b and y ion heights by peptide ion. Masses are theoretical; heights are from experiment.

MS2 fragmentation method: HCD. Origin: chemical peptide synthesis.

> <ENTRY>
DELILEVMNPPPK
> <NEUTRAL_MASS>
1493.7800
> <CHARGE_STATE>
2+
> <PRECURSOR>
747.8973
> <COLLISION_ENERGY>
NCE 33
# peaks
[147.113,62] "y1+"
[244.166,12] "y2+"
[245.077,100] "b2+"
[341.218,18] "y3+"
[358.161,70] "b3+"
[438.271,64] "y4+"
[471.245,20] "b4+"
[552.314,10] "y5+"
[683.354,8] "y6+"
[782.423,16] "y7+"
[911.466,27] "y8+"
[1024.550,38] "y9+"
[1137.634,7] "y10+"
END

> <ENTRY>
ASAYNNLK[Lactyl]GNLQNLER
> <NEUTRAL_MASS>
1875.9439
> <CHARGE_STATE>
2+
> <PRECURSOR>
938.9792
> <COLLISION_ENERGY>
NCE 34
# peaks
[159.076,12] "b2+"
[175.119,81] "y1+"
[230.114,7] "b3+"
[304.162,6] "y2+"
[417.246,8] "y3+"
[531.289,17] "y4+"
[572.309,9] "y9++"
[659.347,19] "y5+"
[734.347,7] "b7+"
[772.431,10] "y6+"
[886.474,16] "y7+"
[943.496,100] "y8+"
[1143.612,85] "y9+"
[1256.696,27] "y10+"
[1370.739,31] "y11+"
[1484.782,21] "y12+"
END

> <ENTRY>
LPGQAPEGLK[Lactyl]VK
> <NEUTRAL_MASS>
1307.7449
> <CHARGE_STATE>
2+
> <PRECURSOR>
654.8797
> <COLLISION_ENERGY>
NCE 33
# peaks
[147.113,30] "y1+"
[211.144,12] "b2+"
[246.181,6] "y2+"
[268.166,4] "b3+"
[396.224,11] "b4+"
[421.753,8] "y7++"
[446.297,10] "y3+"
[457.271,3] "y8++"
[467.261,7] "b5+"
[598.338,44] "y11++"
[616.403,14] "y5+"
[693.357,3] "b7+"
[745.445,3] "y6+"
[842.498,100] "y7+"
[863.462,3] "b9+"
[913.535,35] "y8+"
[1041.594,3] "y9+"
[1063.578,4] "b10+"
[1098.615,42] "y10+"
[1195.668,7] "y11+"
END

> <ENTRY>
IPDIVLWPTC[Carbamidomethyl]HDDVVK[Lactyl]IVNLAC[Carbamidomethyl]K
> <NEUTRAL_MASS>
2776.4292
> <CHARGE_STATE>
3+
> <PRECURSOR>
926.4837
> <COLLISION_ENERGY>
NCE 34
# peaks
[147.113,63] "y1+"
[211.144,34] "b2+"
[326.171,100] "b3+"
[439.255,23] "b4+"
[538.324,25] "b5+"
[1116.645,51] "y9+"
END